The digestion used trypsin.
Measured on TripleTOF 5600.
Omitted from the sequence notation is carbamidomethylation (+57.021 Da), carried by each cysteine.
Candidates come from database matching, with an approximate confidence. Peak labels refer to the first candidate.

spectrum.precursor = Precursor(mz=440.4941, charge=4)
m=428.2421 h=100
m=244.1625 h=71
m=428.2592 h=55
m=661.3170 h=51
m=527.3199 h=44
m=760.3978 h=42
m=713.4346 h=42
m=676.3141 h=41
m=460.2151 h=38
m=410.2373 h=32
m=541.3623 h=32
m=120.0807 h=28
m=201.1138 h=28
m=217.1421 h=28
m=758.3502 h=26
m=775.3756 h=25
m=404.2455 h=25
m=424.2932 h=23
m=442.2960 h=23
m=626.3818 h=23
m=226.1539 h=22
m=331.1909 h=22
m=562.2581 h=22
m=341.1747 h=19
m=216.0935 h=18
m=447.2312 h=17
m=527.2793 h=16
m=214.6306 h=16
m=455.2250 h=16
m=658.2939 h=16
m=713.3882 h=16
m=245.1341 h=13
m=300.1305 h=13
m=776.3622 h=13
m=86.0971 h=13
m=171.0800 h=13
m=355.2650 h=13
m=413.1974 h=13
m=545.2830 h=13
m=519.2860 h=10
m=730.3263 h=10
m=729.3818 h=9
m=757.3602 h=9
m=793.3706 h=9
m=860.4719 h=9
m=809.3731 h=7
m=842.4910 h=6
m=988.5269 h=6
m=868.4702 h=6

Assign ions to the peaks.
447.2312 = y3 +HYK, 562.2581 = y4 +D, 661.3170 = y5 +V, 760.3978 = y6 +V, 988.5269 = y8 +DI, 545.2830 = y9++ +T, 355.2650 = b3 +KLI, 442.2960 = b4 +S, 541.3623 = b5 +V, 428.2421 = y7-H2O++, 424.2932 = b4-H2O, 868.4702 = b8-H2O, 86.0971 = imm. L/I

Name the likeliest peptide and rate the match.
KLISVETDIVVDHYK
Est. probability: 99%

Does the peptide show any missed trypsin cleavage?
The number of missed sites is 1: after K1.

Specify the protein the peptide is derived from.
Heat shock protein 75 kDa, mitochondrial (TRAP1, Q12931), residues 546 to 560.

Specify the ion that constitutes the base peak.
mz=428.2421; ion=y7-H2O++; description=the last 7 residues (IVVDHYK), charge 2+ after loss of water